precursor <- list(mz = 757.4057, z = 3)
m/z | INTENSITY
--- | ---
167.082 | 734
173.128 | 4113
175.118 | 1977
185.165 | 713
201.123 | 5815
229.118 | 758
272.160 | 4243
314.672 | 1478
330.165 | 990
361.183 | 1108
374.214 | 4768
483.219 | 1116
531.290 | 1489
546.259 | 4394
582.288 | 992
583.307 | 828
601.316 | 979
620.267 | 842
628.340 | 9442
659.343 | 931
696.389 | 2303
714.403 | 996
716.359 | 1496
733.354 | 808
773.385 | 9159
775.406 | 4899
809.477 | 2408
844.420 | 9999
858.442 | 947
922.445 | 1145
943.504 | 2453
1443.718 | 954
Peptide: TVALSELLPSAGSTVAGGLGDAGAR (99%)
PTMs: none
Elemental formula: C96H164N28O35
Calculated monoisotopic mass: 2269.1914 Da
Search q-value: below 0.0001
Neutral mass: 2269.195 Da
Order not fixed by the main ion series: T1-V2, L4-E6, P9-T14, G20-D21, A22-A24
Annotation:
y_1	175.118
y_4	374.214
y_6	546.259
y_7	659.343
y_8	716.359
y_9	773.385
y_10	844.420
y_11	943.504
y_17	1443.718
b_2	201.123
b_3	272.160
b_6	601.316
b_7	714.403
b_6-H2O	583.307
b_7-H2O	696.389
b_8-H2O	809.477
a_2	173.128
internal-LSE	330.165

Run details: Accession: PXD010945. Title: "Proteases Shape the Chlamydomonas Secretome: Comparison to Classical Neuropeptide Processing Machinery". Sample organism: Chlamydomonas reinhardtii. The sample: material: soluble secretome of mating gametes; extract: SDS-PAGE gel slice, tryptic digest. Digestion protease: trypsin. Mass spectrometer used: Orbitrap Fusion.